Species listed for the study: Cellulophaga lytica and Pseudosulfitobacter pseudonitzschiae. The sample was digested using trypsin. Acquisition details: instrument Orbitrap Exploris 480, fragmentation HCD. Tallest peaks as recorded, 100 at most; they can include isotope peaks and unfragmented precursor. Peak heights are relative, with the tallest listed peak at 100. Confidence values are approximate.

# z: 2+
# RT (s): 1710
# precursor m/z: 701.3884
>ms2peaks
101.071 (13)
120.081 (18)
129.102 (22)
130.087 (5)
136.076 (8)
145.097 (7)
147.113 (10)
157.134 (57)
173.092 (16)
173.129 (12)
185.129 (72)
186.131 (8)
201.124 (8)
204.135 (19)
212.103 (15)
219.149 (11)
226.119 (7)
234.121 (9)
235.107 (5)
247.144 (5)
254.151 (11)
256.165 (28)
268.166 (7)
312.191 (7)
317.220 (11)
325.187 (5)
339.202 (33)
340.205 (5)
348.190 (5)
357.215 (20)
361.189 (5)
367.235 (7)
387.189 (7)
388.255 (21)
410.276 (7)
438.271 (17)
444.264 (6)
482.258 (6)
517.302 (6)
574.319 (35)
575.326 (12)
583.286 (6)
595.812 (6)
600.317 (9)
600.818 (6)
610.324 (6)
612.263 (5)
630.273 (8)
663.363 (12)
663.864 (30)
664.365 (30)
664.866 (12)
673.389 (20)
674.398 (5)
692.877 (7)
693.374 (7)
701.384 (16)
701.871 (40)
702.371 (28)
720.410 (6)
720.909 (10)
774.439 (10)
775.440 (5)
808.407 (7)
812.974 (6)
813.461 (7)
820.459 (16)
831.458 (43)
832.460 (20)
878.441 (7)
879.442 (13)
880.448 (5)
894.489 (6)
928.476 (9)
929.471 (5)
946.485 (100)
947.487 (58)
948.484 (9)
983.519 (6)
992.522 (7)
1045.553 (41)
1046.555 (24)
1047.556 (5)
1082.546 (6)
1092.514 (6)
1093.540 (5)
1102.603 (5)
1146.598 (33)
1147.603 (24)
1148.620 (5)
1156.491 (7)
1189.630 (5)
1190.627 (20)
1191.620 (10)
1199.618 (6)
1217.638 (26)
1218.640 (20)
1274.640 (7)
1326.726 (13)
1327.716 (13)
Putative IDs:
1. ALATVN[Deamidated]GTVGEALGK, 0.90
Molecular formula: C60H104N16O22; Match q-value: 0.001; Species: Cellulophaga lytica; Order taken from the database: A1-L2
Peak assignments: 129.102 = y1-H2O; 130.087 = y1-NH3; 145.097 = int(AT-CO); 147.113 = y1; 157.134 = a2; 173.092 = int(AT); 173.129 = int(TV-CO); 185.129 = b2; 186.131 = b2 iso1; 201.124 = int(TV); 204.135 = y2; 256.165 = b3; 317.220 = y3; 339.202 = b4-H2O; 340.205 = b4-H2O iso1; 357.215 = b4; 387.189 = int(ATVN[Deamidated]); 388.255 = y4; 438.271 = b5-H2O; 517.302 = y5; 574.319 = y6; 575.326 = y6 iso1; 600.317 = y13-H2O++; 600.818 = y13-H2O++ iso1; 610.324 = b7-H2O; 673.389 = y7; 674.398 = y7 iso1; 692.877 = precursor-NH3++; 693.374 = precursor-NH3++ iso1; 701.384 = precursor++; 774.439 = y8; 775.440 = y8 iso1; 831.458 = y9; 832.460 = y9 iso1; 928.476 = y10-H2O; 946.485 = y10; 947.487 = y10 iso1; 948.484 = y10 iso2; 1045.553 = y11; 1046.555 = y11 iso1; 1047.556 = y11 iso2; 1146.598 = y12; 1147.603 = y12 iso1; 1199.618 = y13-H2O; 1217.638 = y13; 1218.640 = y13 iso1